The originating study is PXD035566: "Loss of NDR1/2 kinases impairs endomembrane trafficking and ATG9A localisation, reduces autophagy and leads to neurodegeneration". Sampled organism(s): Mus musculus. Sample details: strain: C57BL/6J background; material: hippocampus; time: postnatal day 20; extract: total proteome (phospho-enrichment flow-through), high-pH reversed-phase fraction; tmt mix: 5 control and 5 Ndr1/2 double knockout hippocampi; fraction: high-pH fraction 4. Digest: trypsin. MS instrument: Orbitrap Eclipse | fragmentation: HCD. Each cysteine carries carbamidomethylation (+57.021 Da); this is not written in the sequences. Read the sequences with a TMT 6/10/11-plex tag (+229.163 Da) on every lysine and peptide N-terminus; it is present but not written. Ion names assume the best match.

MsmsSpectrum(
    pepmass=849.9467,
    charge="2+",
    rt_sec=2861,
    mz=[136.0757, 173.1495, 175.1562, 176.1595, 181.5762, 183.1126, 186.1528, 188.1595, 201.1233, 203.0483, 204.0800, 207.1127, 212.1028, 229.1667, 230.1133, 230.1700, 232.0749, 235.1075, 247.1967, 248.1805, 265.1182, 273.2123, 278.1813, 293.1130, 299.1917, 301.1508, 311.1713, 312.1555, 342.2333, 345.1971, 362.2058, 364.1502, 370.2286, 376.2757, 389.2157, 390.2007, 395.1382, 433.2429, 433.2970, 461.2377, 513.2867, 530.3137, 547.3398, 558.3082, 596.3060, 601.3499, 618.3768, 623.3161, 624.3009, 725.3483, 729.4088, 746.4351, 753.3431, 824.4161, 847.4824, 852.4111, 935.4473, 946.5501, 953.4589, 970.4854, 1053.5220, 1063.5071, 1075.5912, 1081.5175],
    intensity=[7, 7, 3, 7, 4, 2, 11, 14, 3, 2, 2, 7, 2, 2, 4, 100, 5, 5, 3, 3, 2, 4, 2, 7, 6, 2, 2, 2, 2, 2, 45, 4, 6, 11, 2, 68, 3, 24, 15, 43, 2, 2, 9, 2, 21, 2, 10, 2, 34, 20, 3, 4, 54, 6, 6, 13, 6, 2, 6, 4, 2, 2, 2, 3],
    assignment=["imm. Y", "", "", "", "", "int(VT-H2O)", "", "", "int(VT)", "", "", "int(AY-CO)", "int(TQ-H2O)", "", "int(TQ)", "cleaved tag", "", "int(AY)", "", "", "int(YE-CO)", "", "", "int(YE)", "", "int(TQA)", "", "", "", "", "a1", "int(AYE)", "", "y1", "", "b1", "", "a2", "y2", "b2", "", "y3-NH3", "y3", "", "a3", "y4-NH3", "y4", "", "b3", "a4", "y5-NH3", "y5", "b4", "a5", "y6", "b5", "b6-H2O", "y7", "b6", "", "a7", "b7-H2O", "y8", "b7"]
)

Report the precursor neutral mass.
It is 1697.879 Da, since (m/z − 1.00728) × 2 gives that value.

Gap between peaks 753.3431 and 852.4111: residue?
For a gap of 99.0680, the match is valine (V), with residue mass 99.0684.

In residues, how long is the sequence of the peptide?
The peptide has 11 residues.

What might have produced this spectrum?
CAYEVTQANGK (secure, 99%)